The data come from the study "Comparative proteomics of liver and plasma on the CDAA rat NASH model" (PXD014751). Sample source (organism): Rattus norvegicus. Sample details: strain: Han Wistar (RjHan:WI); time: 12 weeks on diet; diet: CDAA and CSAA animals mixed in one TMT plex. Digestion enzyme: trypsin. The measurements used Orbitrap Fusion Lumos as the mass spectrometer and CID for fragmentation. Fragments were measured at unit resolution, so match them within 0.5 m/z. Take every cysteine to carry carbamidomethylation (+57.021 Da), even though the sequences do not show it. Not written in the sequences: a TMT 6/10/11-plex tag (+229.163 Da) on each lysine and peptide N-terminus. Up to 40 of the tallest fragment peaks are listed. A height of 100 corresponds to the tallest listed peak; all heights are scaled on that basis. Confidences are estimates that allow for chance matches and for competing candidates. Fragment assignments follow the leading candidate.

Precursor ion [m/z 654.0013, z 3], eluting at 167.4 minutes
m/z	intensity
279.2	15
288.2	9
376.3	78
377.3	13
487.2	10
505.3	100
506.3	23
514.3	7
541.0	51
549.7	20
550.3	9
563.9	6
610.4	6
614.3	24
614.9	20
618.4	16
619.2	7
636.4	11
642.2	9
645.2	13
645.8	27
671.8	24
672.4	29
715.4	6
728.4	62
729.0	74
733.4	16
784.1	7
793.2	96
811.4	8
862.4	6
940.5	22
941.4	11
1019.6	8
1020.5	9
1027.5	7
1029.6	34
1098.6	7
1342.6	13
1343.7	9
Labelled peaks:
m/z 376.3: y1 +K
m/z 505.3: y2 +E
m/z 618.4: y3 +L
m/z 733.4: y4 +D
m/z 862.4: y5 +E
m/z 1020.5: y7 +SA
m/z 811.4: b5
m/z 940.5: b6 +E
m/z 1027.5: b7 +S
m/z 514.3: b7 2+
m/z 1098.6: b8 +A
m/z 549.7: b8 2+
m/z 614.3: b9 2+ +E
m/z 1342.6: b10 +D
m/z 671.8: b10 2+
m/z 728.4: b11 2+ +L
m/z 793.2: b12 2+ +E
m/z 487.2: y2-H2O
m/z 715.4: y4-H2O
m/z 541.0: b8-H2O 2+
m/z 784.1: b12-H2O 2+
m/z 636.4: a4
m/z 377.3: y1 13C
m/z 506.3: y2 13C
m/z 619.2: y3 13C
m/z 941.4: b6 13C
m/z 1343.7: b10 13C
Possible identities:
  GYVDFESAEDLEK, near certain
PTMs: only the fixed ones
Chemical formula: C82[13C]8H136N16[15N]2O30
Theoretical neutral mass: 1958.9879 Da
Precursor error: -3.0 ppm
Backbone bonds with an ion: 8 of 12
Cleavage: one end was not made by the enzyme
Order not fixed by the main ion series: G1-F5